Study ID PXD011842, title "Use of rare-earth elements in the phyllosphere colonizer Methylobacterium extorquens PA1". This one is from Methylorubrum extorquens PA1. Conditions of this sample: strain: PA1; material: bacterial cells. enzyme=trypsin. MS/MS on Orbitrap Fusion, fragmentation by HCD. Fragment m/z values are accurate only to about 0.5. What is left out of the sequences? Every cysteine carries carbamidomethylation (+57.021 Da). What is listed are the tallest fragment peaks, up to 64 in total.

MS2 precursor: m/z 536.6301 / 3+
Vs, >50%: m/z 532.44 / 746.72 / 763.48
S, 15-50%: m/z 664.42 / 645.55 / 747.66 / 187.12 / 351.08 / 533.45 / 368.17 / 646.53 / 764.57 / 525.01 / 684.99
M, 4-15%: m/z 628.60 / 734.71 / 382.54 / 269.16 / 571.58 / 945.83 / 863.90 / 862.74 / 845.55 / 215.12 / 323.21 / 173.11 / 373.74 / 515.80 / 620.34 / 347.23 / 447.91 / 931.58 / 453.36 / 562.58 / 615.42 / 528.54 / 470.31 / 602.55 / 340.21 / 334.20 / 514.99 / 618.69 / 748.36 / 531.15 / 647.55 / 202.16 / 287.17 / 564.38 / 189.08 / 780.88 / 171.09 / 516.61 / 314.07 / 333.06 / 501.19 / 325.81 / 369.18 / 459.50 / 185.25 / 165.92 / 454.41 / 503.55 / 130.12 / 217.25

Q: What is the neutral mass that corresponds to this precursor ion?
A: 1606.868 Da, calculated as (m/z − 1.00728) × 3.

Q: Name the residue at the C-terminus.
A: K, that is, lysine.

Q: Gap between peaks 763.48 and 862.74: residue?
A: Here the gap is 99.26, a match for valine (V) with its residue mass of 99.07.

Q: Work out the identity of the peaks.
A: 347.23 y3, 532.44 y5, 645.55 y6, 746.72 y7, 845.55 y8, 351.08 b3, 664.42 b6, 763.48 b7, 382.54 b7++, 862.74 b8, 628.60 y6-NH3, 323.21 a3 or y6++, 533.45 y5 isotope, 646.53 y6 isotope, 747.66 y7 isotope, 764.57 b7 isotope

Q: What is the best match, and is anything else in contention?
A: VNHPSEVVTIGQTVK, probability 0.99

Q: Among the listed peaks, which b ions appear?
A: b3, b6, b7 and b8.